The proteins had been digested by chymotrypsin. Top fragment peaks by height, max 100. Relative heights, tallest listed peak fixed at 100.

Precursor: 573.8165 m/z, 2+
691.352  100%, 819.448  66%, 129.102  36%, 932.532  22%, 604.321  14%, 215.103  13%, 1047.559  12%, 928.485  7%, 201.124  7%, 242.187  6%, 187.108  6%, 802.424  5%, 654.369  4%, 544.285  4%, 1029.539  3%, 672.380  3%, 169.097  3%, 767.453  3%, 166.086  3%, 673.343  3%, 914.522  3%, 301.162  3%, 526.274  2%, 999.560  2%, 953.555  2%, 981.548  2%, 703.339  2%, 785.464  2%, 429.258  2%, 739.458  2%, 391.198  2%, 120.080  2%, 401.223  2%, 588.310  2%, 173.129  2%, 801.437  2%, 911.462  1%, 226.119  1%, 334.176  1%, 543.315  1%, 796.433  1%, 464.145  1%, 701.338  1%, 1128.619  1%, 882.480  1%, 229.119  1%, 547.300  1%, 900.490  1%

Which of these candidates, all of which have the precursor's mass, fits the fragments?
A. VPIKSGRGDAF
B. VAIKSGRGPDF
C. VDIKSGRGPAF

The answer is C, VDIKSGRGPAF.

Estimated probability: 99%
Annotated peaks: 120.08 immonium F | 166.09 y1 | 169.10 int(PA) | 187.11 a2 | 201.12 int(DI-CO) | 215.10 b2 | 226.12 int(GPA) | 229.12 int(DI) | 242.19 int(IK) | 301.16 int(SGR) | 334.18 y3 | 391.20 y4 | 401.22 y8-H2O 2+ | 429.26 int(KSGR) | 543.32 b5 | 547.30 y5 | 604.32 y6 | 673.34 y7-H2O | 691.35 y7 | 796.43 b8-NH3 | 801.44 y8-H2O | 802.42 y8-NH3 | 819.45 y8 | 914.52 y9-H2O | 932.53 y9 | 953.56 a10 | 981.55 b10 | 1029.54 y10-H2O | 1047.56 y10